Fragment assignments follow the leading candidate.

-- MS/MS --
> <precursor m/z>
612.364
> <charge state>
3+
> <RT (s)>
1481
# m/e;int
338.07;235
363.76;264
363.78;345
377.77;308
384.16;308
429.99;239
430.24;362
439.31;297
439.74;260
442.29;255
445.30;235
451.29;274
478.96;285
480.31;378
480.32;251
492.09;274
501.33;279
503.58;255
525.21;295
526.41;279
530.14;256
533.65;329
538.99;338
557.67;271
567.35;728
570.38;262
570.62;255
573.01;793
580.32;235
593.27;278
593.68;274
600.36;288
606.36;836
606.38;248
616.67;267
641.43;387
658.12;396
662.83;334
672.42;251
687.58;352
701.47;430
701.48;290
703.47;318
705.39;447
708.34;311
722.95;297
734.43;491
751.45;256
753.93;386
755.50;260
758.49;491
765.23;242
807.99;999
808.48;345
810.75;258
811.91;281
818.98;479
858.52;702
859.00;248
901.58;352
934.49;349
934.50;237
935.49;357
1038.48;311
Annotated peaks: b7++ 377.77; y9-H2O++ 430.24; b4-H2O+ 439.31; b8-H2O++ 442.29; b8++ 451.29; precursor-H2O+++ 606.36; b6+ 641.43; b13++ 672.42; y7+ 705.39; b14++ 722.95; b15++ 751.45; y15++ 753.93; b16++ 807.99; b17++ 858.52; y17-NH3++ 859.00; b8+ 901.58; y10+ 934.49
Call: TVKKIAIFGATGRTGLTT
Confidence: firm, 99%
Elemental formula: C82H143N23O24; Calculated mass: 1834.0676 Da; Share of listed intensity explained: 32%; Backbone bonds with an ion: 10 of 17; Protein's organism: Mus musculus; Observed mass: 1834.070 Da; Order not shown by the fragments: T1-K3, K4-A6, G9-T11, G12-R13

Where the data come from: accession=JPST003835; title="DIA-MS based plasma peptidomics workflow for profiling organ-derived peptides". This one is from Mus musculus. Enzyme: none (no digestion step). The experiment used timsTOF HT as its mass spectrometer.